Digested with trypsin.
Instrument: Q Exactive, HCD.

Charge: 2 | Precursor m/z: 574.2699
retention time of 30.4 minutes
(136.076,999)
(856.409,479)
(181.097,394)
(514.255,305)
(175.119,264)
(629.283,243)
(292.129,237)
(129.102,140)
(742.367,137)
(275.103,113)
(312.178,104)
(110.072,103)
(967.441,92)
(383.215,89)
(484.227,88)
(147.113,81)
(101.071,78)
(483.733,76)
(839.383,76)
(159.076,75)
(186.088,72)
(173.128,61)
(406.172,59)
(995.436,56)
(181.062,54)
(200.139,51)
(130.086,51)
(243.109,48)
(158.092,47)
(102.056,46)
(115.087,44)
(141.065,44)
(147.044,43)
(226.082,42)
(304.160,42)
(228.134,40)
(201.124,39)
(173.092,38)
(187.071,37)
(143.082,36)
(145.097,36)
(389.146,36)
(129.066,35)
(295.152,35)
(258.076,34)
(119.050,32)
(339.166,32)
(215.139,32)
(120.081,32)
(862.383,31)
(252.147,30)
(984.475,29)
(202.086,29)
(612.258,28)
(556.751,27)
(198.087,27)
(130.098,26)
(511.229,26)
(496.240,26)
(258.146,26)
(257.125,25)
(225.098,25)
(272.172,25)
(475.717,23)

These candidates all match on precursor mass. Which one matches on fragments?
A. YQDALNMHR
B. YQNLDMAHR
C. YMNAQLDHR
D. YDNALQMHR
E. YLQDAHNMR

Answer: B (YQNLDMAHR). Matched b and y ions by option: 5 for A, 10 for B, 3 for C, 3 for D and 2 for E.

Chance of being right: 0.99
Fragment matches: 175.119 [y1], 312.178 [y2], 383.215 [y3], 514.255 [y4], 629.283 [y5], 742.367 [y6], 856.409 [y7], 984.475 [y8], 292.129 [b2], 406.172 [b3], 158.092 [y1-NH3], 295.152 [y2-NH3], 612.258 [y5-NH3], 839.383 [y7-NH3], 967.441 [y8-NH3], 483.733 [y8-H2O 2+], 484.227 [y8-NH3 2+], 275.103 [b2-NH3], 389.146 [b3-NH3], 200.139 [int NL-CO], 228.134 [int NL], 243.109 [int QN], 101.071 [imm. Q], 110.072 [imm. H], 136.076 [imm. Y]